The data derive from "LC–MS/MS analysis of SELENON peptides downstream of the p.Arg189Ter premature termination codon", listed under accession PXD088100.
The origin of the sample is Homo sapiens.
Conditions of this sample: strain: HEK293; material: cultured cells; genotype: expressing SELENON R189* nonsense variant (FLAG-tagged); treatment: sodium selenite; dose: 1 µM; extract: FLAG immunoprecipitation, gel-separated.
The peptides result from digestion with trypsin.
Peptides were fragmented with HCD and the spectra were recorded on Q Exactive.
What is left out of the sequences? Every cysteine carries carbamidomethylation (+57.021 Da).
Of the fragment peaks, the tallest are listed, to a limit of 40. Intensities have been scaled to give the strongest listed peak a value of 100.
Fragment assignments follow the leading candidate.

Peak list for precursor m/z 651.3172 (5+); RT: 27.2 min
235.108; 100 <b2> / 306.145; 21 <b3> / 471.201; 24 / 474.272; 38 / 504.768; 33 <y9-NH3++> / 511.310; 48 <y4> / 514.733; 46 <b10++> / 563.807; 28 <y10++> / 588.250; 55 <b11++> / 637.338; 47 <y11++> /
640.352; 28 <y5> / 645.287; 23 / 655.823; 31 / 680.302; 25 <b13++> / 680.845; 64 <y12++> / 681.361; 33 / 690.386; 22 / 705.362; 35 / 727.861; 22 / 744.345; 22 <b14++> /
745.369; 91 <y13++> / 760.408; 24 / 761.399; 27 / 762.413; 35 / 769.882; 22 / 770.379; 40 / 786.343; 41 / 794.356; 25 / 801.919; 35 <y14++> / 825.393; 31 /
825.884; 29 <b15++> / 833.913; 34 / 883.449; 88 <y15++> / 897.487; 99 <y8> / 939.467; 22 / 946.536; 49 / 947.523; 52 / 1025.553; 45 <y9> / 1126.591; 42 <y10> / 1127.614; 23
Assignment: AYAANSHQGQM(ox)LAQYIESFTQGSIEAHKR 99%
Mass error: +2.4 ppm
Cleavages seen: 15 of 28
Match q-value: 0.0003
Protein's organism: Homo sapiens
Measured neutral mass: 3251.550 Da